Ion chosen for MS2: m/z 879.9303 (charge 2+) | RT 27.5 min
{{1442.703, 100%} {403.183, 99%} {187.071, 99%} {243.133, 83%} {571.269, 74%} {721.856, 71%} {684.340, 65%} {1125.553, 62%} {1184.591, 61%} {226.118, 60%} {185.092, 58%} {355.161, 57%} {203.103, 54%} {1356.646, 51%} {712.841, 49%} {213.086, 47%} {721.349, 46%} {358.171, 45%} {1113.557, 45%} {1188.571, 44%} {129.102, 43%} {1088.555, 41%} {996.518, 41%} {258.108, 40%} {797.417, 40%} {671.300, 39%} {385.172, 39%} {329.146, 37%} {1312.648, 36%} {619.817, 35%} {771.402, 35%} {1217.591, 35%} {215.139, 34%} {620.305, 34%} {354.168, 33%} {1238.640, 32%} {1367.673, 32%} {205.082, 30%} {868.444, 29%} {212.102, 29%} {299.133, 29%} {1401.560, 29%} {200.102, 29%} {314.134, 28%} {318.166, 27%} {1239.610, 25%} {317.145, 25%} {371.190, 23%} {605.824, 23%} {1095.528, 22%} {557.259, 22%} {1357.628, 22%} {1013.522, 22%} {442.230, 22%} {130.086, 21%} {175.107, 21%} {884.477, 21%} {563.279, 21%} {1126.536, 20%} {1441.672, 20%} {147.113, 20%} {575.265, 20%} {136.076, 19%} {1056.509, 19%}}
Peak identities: 175.107: a2; 185.092: b2-H2O; 187.071: y2-H2O; 203.103: b2; 205.082: y2; 299.133: b3-H2O; 317.145: b3; 318.166: y3; 329.146: int(AQE); 355.161: int(PQE); 371.190: int(QEL); 442.230: int(LAQE); 557.259: y5-H2O; 575.265: y5; 671.300: b6; 712.841: b13-NH3²⁺; 721.349: b13²⁺; 721.856: y13²⁺; 1088.555: y10; 1095.528: b10-H2O; 1113.557: b10; 1184.591: b11; 1217.591: y11; 1312.648: b12; 1441.672: b13; 1442.703: y13
Candidate: TTNPQESNKLAQELEG - firm
Modified residues: none
Monoisotopic mass: 1757.8432 Da
Mass error: +1.6 ppm
Intensity explained: 43%
Backbone bonds with an ion: 9 of 15
Peptide ends: one end was not made by the enzyme
Stretches of unproven order: P4-Q5, S7-L10, E15-G16

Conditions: The proteins had been digested by trypsin. Which fragmentation method? HCD.